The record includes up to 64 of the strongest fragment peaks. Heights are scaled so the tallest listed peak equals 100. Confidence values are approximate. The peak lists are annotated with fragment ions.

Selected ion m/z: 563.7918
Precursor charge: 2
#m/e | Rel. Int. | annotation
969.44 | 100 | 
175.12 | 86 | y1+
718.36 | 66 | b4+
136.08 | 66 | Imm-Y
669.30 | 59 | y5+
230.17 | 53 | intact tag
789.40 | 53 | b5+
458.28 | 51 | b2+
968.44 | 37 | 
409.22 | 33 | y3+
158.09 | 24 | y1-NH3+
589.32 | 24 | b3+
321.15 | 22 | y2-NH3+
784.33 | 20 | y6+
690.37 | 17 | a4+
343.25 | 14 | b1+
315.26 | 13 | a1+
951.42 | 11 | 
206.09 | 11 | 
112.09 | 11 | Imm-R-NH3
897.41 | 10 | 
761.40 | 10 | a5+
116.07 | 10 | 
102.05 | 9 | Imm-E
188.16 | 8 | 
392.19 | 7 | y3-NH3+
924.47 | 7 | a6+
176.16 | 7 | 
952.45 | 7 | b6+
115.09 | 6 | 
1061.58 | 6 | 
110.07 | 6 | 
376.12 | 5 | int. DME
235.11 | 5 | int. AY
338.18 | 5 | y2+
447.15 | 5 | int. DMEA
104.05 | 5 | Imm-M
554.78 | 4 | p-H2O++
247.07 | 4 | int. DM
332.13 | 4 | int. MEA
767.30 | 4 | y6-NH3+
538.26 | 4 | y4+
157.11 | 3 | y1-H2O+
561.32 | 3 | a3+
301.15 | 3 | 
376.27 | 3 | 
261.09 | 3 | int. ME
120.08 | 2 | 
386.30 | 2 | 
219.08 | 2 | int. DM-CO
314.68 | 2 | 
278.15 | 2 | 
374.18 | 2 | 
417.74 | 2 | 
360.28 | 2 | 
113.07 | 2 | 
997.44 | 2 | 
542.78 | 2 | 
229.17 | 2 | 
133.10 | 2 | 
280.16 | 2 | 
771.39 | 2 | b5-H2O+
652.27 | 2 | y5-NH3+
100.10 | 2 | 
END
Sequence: [TMT6plex]-IDMEAYR
Confidence in the match: 0.99
Calculated mass: 1125.5691 Da
Mass error: -0.1 ppm
Bonds covered: 6 of 6
Protein match: AAA+ ATPase domain-containing protein (NEMVEDRAFT_v1g87696, A7RNA9)
Position in protein: 188-194
Species: Nematostella vectensis
Observed mass: 1125.569 Da
Residues whose order the peaks leave open: none

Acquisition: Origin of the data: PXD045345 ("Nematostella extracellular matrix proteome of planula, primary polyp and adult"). The sample originates from Nematostella vectensis. Peptides were generated by digestion with trypsin. The mass spectrometer was Q Exactive.